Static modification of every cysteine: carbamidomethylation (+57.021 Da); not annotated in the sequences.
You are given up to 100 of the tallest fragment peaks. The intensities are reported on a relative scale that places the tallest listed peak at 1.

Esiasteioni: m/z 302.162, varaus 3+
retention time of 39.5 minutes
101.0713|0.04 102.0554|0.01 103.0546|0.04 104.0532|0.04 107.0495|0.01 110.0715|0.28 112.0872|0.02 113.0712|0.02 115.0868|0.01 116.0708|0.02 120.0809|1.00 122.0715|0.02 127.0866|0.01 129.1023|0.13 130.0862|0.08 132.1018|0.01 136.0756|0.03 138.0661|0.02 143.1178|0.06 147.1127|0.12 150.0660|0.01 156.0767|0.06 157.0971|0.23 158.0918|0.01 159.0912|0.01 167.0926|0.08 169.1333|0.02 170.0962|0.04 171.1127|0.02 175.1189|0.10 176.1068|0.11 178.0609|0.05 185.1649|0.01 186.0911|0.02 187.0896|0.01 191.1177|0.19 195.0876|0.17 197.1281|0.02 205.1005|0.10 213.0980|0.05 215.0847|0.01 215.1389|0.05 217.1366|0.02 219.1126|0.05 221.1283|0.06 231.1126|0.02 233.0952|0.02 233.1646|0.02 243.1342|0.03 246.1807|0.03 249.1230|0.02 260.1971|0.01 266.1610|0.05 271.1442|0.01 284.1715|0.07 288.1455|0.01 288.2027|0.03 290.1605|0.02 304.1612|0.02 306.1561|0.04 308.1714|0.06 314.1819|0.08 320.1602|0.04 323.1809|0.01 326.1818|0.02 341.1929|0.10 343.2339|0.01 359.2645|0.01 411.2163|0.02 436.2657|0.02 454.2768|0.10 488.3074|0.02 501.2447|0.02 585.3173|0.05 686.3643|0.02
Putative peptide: AFTMIGHK (prob. 99%)
Mods: none
Elemental formula: C41H65N11O10S
Calculated monoisotopic mass: 903.4637 Da
Explained intensity: 66%
Protein match: Complement factor H (CFH, F7E3H8)
Species: Equus caballus
Termini: one end was not made by the enzyme
Identified fragments: 120.0809 F immonium, 110.0715 H immonium, 191.1177 a_2, 195.0876 internal GH, 129.1023 y_1-H2O, 147.1127 y_1, 205.1005 internal TM-CO, 454.2768 y_4, 341.1929 y_3, 167.0926 internal GH-CO, 130.0862 y_1-NH3, 284.1715 y_2, 143.1178 internal IG-CO, 308.1714 internal IGH, 221.1283 internal FT-CO, 266.1610 y_2-H2O, 585.3173 y_5, 219.1126 b_2, 104.0532 M immonium, 320.1602 b_3, 233.0952 internal TM, 231.1126 internal FT-H2O, 171.1127 internal IG, 686.3643 y_6, 436.2657 y_4-H2O, 249.1230 internal FT, 323.1809 y_3-H2O, 215.0847 internal TM-H2O

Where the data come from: organism=Equus caballus. Digestion: trypsin. MS instrument: Q Exactive.